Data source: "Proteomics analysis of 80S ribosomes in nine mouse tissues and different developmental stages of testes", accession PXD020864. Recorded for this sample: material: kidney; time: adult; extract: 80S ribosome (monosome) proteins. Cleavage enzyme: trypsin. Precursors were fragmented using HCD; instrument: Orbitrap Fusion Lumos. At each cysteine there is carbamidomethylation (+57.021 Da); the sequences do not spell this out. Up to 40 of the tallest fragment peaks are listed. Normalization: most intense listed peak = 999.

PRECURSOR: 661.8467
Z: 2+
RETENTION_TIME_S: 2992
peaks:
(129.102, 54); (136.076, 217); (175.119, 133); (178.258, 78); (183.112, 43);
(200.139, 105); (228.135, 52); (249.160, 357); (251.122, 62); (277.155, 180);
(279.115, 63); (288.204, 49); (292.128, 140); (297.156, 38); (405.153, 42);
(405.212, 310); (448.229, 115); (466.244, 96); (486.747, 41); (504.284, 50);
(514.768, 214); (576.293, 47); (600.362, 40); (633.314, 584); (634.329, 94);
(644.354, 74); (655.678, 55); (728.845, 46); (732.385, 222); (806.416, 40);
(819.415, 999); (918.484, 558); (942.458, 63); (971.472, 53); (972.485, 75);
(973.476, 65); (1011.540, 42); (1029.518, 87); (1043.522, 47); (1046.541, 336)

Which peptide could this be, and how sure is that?
LYQVSVGQCLR 0.99

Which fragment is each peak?
- Imm-Y, 136.076
- y1, 175.119
- int(QV-CO), 200.139
- int(QV), 228.135
- a2, 249.160
- b2, 277.155
- y2, 288.204
- int(YQ), 292.128
- b3, 405.212
- b4, 504.284
- y9-H2O 2+, 514.768
- y4, 576.293
- y5, 633.314
- y6, 732.385
- y7, 819.415
- y8, 918.484
- y9-NH3, 1029.518
- y9, 1046.541

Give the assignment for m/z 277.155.
The ion at m/z 277.155 is b2, corresponding to the first 2 residues (LY), charge 1+.

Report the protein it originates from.
Polypeptide N-acetylgalactosaminyltransferase 11 (Galnt11, Q921L8), residues 570 to 580.